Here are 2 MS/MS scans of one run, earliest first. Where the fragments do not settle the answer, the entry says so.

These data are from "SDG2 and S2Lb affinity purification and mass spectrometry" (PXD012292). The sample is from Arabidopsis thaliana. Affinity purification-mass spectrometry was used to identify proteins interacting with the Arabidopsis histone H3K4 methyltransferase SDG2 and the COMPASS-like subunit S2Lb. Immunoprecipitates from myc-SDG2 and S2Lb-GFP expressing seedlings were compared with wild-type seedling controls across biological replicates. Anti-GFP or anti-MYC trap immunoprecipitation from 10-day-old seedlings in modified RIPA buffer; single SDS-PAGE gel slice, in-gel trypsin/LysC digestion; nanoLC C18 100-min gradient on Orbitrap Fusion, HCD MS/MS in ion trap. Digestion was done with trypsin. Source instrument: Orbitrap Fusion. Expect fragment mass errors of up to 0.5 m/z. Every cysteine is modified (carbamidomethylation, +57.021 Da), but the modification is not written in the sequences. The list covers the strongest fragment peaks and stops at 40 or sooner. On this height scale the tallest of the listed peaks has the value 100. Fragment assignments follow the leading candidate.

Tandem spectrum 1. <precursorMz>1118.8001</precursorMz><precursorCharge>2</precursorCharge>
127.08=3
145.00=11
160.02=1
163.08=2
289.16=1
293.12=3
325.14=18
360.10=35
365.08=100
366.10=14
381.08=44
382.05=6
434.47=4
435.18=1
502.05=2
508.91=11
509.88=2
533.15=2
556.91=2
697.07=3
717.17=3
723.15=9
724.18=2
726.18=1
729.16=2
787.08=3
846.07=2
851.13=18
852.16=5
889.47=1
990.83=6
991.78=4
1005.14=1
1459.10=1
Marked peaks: none made
Top candidate: unassigned

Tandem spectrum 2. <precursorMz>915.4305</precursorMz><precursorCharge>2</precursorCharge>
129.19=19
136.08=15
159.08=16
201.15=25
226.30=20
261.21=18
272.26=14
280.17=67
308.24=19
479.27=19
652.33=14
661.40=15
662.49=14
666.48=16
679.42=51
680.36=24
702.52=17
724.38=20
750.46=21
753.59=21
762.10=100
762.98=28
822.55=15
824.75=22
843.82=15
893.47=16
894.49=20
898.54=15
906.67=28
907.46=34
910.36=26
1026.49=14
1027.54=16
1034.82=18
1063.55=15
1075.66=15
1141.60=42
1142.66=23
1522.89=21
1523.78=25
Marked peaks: 129.19: y1-H2O, 136.08: Imm-Y, 261.21: y3, 280.17: a2, 308.24: b2, 661.40: a6, 750.46: y7, 762.10: y14 2+, 906.67: p-H2O 2+, 1026.49: y9, 1063.55: b9-NH3, 1141.60: y10, 1142.66: y10 M+1, 1522.89: y14
Top candidate: CFPNGIDIYFENVGGK - 85%; or anything else - 15%